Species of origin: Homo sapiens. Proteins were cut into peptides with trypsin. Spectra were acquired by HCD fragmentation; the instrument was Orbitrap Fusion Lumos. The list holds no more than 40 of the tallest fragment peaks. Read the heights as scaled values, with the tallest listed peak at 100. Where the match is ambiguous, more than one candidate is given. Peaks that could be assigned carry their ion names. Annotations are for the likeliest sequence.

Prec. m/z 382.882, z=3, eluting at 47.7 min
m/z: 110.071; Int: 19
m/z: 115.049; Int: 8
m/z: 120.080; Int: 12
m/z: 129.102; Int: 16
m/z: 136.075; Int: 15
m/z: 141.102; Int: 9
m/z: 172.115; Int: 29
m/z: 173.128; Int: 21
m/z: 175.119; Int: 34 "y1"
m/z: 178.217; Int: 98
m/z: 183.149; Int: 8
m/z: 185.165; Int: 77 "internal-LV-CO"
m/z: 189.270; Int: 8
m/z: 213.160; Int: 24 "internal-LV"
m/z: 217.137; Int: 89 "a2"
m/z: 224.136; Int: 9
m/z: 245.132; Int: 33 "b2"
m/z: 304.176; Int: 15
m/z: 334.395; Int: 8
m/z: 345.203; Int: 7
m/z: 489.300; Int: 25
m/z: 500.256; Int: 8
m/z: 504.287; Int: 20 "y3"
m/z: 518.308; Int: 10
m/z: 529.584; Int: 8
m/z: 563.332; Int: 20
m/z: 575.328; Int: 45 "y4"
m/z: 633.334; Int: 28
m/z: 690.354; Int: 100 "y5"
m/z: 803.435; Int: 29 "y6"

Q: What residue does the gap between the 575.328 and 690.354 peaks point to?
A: The two peaks differ by 115.026; this matches aspartate (D), residue mass 115.027.

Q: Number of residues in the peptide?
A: 9 residues.

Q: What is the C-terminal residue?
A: Arginine, symbol R.

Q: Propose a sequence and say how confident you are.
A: MLVIDASK[+114.0429]R
Reliability: 99%
Runners-up: n/a

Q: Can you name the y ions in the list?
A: y1, y3, y4, y5 and y6.

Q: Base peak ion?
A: m/z 690.354, ion y5, the last 5 residues (DASKR), charge 1+.

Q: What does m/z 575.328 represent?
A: Peak m/z 575.328 -> y4: the last 4 residues (ASKR), charge 1+.

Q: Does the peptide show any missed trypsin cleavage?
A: No.